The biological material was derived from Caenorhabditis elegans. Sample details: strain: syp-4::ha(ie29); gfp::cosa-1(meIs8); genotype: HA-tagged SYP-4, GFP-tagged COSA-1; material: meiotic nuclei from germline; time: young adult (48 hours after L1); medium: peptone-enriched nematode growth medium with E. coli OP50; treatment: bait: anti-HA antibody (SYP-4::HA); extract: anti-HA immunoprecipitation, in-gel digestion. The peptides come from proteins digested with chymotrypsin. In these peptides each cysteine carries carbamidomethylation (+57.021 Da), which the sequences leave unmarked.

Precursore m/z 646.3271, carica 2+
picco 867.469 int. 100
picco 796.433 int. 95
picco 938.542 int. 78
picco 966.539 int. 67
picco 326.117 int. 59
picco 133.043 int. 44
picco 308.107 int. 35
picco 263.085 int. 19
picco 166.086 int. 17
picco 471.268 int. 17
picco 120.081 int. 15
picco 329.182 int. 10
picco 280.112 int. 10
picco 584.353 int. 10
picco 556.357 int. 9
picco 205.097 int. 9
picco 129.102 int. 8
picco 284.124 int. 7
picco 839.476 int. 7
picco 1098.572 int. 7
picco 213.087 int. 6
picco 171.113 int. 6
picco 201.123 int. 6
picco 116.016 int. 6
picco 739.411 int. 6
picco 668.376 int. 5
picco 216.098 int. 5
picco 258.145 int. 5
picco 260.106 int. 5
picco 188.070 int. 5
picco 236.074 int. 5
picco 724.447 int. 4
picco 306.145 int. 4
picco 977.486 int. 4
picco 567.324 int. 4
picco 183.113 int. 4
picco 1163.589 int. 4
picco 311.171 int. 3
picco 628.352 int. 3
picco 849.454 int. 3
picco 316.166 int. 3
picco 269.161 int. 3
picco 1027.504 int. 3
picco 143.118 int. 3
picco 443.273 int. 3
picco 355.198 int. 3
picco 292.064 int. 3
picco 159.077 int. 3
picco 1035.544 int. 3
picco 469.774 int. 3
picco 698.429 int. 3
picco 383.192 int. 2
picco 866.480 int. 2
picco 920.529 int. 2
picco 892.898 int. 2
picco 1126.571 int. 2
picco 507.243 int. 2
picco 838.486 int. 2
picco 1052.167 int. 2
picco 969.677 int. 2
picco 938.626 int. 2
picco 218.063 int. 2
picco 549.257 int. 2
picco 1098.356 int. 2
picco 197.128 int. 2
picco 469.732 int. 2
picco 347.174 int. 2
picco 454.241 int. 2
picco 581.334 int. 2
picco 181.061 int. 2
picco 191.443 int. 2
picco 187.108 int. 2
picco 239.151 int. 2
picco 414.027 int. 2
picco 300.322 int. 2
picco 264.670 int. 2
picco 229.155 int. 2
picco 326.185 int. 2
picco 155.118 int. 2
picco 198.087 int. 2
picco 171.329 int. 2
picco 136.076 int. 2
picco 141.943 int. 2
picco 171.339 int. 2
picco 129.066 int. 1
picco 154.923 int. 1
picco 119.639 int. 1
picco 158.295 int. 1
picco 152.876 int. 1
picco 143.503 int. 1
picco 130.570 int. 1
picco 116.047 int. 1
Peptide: GASVRLPDAVCF - firm, 99%
Modifications: only the fixed ones | Elemental formula: C56H90N16O17S | Matched intensity: 76% | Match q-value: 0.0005 | Protein match: Small ribosomal subunit protein uS2m (mrps-2, O17004) | Taxon: Caenorhabditis elegans | Precursor neutral mass: 1290.640 Da
Peak assignments: 166.09 (y1), 326.12 (y2), 977.49 (y8), 1163.59 (y10), 129.07 (b2), 216.10 (b3), 471.27 (b5), 584.35 (b6), 796.43 (b8), 867.47 (b9), 966.54 (b10), 1126.57 (b11), 308.11 (y2-H2O), 198.09 (b3-H2O), 454.24 (b5-NH3), 567.32 (b6-NH3), 849.45 (b9-H2O), 443.27 (a5), 556.36 (a6), 839.48 (a9), 938.54 (a10), 1098.57 (a11), 143.12 (internal AV-CO), 159.08 (internal AS), 171.11 (internal AV), 187.11 (internal SV), 213.09 (internal PD), 258.15 (internal ASV), 260.11 (internal VC), 284.12 (internal PDA), 383.19 (internal PDAV), 120.08 (Imm-F), 133.04 (Imm-C(cam))